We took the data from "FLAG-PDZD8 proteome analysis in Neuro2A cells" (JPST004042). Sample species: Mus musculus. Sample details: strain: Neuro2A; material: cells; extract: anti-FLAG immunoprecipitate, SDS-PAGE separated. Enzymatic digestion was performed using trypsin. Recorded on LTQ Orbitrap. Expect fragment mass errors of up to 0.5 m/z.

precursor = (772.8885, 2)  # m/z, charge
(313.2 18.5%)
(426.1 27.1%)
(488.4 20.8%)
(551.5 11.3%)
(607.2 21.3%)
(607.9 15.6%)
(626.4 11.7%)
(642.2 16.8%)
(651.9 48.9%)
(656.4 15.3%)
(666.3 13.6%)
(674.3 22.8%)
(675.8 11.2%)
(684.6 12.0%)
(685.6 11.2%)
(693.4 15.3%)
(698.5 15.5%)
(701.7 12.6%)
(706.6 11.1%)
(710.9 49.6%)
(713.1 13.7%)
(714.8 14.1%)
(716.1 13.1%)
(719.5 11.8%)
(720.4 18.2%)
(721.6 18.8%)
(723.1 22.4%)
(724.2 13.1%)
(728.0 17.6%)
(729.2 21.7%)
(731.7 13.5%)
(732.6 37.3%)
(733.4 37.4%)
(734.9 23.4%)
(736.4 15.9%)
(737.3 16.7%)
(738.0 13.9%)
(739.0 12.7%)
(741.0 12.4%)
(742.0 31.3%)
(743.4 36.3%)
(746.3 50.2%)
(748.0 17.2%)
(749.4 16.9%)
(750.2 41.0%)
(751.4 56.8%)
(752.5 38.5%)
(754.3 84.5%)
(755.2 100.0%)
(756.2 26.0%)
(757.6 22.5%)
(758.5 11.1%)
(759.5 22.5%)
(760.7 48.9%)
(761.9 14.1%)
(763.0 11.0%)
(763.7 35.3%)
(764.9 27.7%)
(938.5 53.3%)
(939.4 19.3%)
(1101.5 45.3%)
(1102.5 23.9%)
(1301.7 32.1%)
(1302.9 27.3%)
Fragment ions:
m/z 313.2: b3-H2O
m/z 426.1: b4-H2O
m/z 488.4: y4
m/z 551.5: y9^2+
m/z 607.2: b5
m/z 607.9: y10^2+
m/z 656.4: y6-H2O
m/z 674.3: y6
m/z 763.7: parent-H2O^2+
m/z 938.5: y8
m/z 939.4: y8 13C
m/z 1101.5: y9
m/z 1102.5: y9 13C
m/z 1301.7: y11
Top hit: (cam)-SVSLYYTGEKGQR
Est. probability: 55%
Also possible: none of these (confidence 45%)
Precursor neutral mass: 1543.762 Da